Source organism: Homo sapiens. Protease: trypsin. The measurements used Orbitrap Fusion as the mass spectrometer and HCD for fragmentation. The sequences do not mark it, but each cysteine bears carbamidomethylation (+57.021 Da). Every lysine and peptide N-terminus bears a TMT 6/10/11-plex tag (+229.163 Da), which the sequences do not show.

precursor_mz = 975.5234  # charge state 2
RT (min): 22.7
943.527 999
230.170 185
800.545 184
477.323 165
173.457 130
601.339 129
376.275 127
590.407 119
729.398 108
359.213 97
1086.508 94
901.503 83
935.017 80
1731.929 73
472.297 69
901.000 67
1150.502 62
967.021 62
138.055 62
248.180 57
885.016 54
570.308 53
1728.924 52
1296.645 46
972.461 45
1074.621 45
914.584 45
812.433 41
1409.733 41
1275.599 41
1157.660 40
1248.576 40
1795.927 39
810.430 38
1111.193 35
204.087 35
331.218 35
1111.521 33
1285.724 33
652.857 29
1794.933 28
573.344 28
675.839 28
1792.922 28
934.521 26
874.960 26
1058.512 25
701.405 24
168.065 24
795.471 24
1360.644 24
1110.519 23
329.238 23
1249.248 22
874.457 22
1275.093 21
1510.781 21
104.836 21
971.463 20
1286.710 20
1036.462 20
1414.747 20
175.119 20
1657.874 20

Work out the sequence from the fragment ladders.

The precursor appears at m/z 975.5234 with charge 2+; its neutral mass is 1949.032 Da.

y series, read from the C-terminus, starting from water plus a proton (19.018):
y1 376.275: +357.257 = K(+229.16)
y2 477.323: +101.048 = T
y3 590.407: +113.084 = L/I
y5 800.545: +210.138 = a gap, perhaps L/I + P
y6 914.584: +114.039 = N
y7 1074.621: +160.037 = C(+57.02)
MH+ - last y ion: 875.42 = an open gap

b series (read from the N-terminus; start 1.007, a proton):
b1 359.213: +358.206 = E with the terminal +229.16
b2 472.297: +113.084 = L/I
b3 601.339: +129.042 = E
b4 729.398: +128.059 = Q
b6 1036.462: +307.064 = a gap, perhaps C(+57.02) + M(+15.99)
b7 1150.502: +114.040 = N
b9 1360.644: +210.142 = a gap, perhaps L/I + P
Beyond the last b ion, up to the whole peptide (MH+, less water): 571.38 = an open gap

Across the two ladders, b 729.398 to the complement of y 1074.621: 147.03 = M(+15.99)

Putting the steps together: ELEQM[Oxidation]CN[gap 210.142]LTK. This is not a full sequence. Leu and Ile weigh the same, so both are written L.

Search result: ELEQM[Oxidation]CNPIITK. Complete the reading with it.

210.142 = PI (calculated 210.137)
Calculated mass 1949.037 Da; observed 1949.032 Da.

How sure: very high, 99%
Assignments: 230.170 whole tag; 331.218 a1; 359.213 b1; 376.275 y1; 472.297 b2; 477.323 y2; 573.344 a3; 590.407 y3; 601.339 b3; 701.405 a4; 729.398 b4; 800.545 y5; 812.433 b5-64; 914.584 y6; 943.527 parent-64^2; 967.021 parent-17^2; 972.461 b6-64; 1036.462 b6; 1074.621 y7; 1086.508 b7-64; 1150.502 b7; 1157.660 y8-64; 1296.645 b9-64; 1360.644 b9; 1409.733 b10-64; 1414.747 y10-64; 1510.781 b11-64